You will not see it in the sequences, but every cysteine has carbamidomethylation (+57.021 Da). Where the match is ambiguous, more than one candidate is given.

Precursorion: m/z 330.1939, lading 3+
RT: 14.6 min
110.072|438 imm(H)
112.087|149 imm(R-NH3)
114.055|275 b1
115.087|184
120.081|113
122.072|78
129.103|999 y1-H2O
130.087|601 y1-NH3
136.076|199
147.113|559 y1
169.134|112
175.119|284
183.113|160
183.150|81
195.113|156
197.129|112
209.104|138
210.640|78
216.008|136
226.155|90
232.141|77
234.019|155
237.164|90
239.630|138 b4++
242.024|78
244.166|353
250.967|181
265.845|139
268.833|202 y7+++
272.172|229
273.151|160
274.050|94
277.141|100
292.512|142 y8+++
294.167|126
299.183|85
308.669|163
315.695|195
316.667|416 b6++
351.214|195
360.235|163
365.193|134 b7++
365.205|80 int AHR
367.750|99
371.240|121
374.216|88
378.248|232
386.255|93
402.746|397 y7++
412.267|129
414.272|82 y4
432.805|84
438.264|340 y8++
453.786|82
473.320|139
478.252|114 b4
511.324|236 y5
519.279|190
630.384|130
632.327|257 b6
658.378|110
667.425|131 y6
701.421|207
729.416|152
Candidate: [Acetyl]-AAHRPGPLK - 0.99
Modifications: acetylation on the N-terminus; Chemical formula: C44H73N15O11; Calculated mass: 987.5614 Da; Precursor mass error: -1.5 ppm; Protein: Pre-rRNA-processing protein TSR1 homolog (TSR1, Q2NL82); Order not fixed by the main ion series: none

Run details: Sample organism: Homo sapiens. Recorded for this sample: strain: HEK293; material: cells; fraction: 03. The digest was prepared with trypsin. The fragmentation method was HCD.